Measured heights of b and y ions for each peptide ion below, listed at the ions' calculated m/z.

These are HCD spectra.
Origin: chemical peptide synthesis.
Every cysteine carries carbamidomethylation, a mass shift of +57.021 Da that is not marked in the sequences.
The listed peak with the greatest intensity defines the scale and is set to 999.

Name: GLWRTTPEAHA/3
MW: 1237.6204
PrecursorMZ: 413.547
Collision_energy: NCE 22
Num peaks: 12
171.113 99 b2
227.114 44 y2
262.627 195 y5^2
298.151 31 y3
358.198 91 b6^2
427.194 20 y4
441.725 32 y8^2
513.293 26 b4
524.246 448 y5
534.765 999 y9^2
614.341 28 b5
715.389 86 b6

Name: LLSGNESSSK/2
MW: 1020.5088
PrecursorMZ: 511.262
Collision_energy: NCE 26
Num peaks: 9
147.113 63 y1
227.175 211 b2
234.145 23 y2
314.207 16 b3
398.178 18 y8^2
454.720 21 y9^2
708.316 109 y7
795.348 999 y8
908.432 101 y9

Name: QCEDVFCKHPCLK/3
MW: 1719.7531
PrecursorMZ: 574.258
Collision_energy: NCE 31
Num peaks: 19
147.113 537 y1
259.144 40 y4^2
260.197 69 y2
289.096 45 b2
327.673 127 y5^2
391.721 39 y6^2
420.228 87 y3
471.736 220 y7^2
517.280 999 y4
545.270 645 y8^2
594.804 490 y9^2
652.318 497 y10^2
654.339 286 y5
716.839 664 y11^2
782.434 122 y6
787.831 69 b12^2
796.855 208 y12^2
942.465 156 y7
1089.533 68 y8

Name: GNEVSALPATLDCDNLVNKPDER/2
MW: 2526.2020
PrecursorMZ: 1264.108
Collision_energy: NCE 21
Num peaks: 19
304.162 999 y2
516.241 892 y4
558.252 189 b6
644.336 198 y5
671.336 536 b7
839.426 106 b9
857.448 122 y7
928.944 897 y16^2
985.486 216 y17^2
1021.005 127 y18^2
1064.521 258 y19^2
1084.575 596 y9
1168.584 361 b12
1178.576 119 y21^2
1359.632 407 y11
1443.642 375 b14
1474.659 145 y12
1769.837 925 b17
1856.881 929 y16

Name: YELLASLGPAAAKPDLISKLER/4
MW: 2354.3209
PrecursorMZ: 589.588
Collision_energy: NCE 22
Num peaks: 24
293.113 169 b2
316.690 2 y5^2
406.197 77 b3
429.774 9 y7^2
503.631 24 y14^3
519.281 32 b4
522.638 76 y15^3
535.814 7 y9^2
560.333 27 y16^3
589.344 999 y17^3
613.023 240 y18^3
632.373 5 y5
635.380 6 y11^2
650.718 155 y19^3
670.898 3 y12^2
677.350 7 b6
688.412 245 y20^3
731.426 22 y21^3
754.943 31 y14^2
783.454 46 y15^2
790.435 6 b7
839.996 8 y16^2
883.512 15 y17^2
919.031 23 y18^2

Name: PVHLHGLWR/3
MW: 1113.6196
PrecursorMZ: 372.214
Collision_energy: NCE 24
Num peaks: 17
175.119 62 y1
197.128 113 b2
292.669 131 b5^2
321.180 41 b6^2
334.187 112 b3
334.685 273 y5^2
361.198 117 y2
377.722 20 b7^2
391.227 100 y6^2
447.271 41 b4
459.756 999 y7^2
474.282 69 y3
509.291 597 y8^2
531.304 636 y4
641.352 18 b6
668.363 469 y5
781.447 266 y6